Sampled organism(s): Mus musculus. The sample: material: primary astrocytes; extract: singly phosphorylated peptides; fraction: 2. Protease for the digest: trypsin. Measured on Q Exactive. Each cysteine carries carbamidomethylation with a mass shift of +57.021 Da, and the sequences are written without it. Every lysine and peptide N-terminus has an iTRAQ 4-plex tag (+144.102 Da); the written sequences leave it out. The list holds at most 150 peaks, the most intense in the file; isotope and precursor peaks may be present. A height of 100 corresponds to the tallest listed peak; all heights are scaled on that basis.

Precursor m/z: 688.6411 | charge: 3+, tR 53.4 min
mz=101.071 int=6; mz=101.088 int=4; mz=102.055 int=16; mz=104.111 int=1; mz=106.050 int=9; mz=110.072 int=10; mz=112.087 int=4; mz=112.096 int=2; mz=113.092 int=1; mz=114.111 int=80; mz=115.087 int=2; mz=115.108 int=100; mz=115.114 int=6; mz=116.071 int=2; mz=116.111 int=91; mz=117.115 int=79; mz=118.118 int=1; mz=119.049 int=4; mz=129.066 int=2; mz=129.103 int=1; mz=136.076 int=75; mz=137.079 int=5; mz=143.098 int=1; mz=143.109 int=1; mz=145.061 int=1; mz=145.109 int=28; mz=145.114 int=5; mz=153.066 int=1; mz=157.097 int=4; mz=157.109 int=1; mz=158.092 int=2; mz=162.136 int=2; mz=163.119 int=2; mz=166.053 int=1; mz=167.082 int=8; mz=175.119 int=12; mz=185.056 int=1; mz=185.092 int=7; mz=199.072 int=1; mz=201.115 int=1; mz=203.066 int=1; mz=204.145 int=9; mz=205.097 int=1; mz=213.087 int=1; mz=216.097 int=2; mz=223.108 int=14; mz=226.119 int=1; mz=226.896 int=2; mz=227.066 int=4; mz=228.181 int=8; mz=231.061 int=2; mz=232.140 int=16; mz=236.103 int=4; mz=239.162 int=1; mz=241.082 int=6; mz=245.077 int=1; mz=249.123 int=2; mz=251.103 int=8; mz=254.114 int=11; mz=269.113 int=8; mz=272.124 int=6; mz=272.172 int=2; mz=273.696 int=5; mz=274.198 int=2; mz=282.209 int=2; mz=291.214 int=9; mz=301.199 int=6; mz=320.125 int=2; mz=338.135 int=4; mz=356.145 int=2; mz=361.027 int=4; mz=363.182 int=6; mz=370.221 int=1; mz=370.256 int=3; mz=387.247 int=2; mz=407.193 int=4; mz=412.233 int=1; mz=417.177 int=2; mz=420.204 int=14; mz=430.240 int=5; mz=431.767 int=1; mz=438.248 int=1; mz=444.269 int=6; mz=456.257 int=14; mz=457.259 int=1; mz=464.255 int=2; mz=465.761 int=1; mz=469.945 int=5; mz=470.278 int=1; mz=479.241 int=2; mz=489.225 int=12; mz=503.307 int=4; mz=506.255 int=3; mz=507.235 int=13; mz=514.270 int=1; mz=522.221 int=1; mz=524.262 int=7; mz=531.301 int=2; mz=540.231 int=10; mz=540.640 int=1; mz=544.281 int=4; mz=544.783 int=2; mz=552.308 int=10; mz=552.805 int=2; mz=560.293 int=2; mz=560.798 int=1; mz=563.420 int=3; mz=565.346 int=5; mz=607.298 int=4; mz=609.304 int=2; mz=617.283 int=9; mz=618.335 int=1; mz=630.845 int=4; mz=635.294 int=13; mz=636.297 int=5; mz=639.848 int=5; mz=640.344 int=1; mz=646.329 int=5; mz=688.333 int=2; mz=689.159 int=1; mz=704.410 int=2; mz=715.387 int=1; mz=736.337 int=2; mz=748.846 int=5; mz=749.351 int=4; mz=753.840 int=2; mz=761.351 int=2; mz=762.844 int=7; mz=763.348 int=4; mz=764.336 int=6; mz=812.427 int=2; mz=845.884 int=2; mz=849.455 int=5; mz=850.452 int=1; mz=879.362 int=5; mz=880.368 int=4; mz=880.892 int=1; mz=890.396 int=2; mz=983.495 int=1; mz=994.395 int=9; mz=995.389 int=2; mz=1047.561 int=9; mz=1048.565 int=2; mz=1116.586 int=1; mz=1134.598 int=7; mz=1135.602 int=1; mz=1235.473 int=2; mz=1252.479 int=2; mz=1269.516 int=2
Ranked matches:
1) SMGSQEDDSGNKPSSYS, 99%
Mods: only the fixed ones
Monoisotopic mass: 2062.8993 Da
Intensity explained: 71%
Bond coverage: 14 of 16
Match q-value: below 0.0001
Source protein: COP9 signalosome complex subunit 3 (Cops3, O88543)
Residues: 407-423
Matched peaks: 115.108 -> reporter, 116.111 -> reporter, 114.111 -> reporter, 117.115 -> reporter, 136.076 -> immonium Y, 145.109 -> cleaved tag, 102.055 -> immonium E, 232.140 -> b1, 420.204 -> b3, 507.235 -> b4, 635.294 -> b5, 489.225 -> b4-H2O, 254.114 -> internal PSS-H2O, 540.231 -> y5, 106.050 -> y1, 204.145 -> a1, 617.283 -> b5-H2O, 994.395 -> b8, 251.103 -> y2-H2O, 269.113 -> y2, 167.082 -> internal PS-H2O, 185.092 -> internal PS, 762.844 -> b12++, 444.269 -> internal GNK, 272.124 -> internal PSS, 115.114 -> reporter, 363.182 -> b2, 101.071 -> immonium Q, 764.336 -> b6, 879.362 -> b7, 137.079 -> immonium Y M+1, 636.297 -> b5 M+1, 763.348 -> b12++ M+1, 157.097 -> internal PS-CO, 338.135 -> y3-H2O, 607.298 -> a5, 880.368 -> b7 M+1, 227.066 -> internal ED-H2O, 370.256 -> internal KP, 479.241 -> a4, 1252.479 -> b11, 1235.473 -> b11-NH3, 812.427 -> y6, 231.061 -> internal DD, 531.301 -> internal SGNK, 387.247 -> internal NK, 736.337 -> a6, 356.145 -> y3, 216.097 -> internal SQ, 753.840 -> b12-H2O++, 845.884 -> b14-H2O++, 145.061 -> internal GS, 983.495 -> y8, 522.221 -> y5-H2O, 203.066 -> internal DS, 245.077 -> internal ED, 185.056 -> internal DS-H2O, 118.118 -> reporter M+1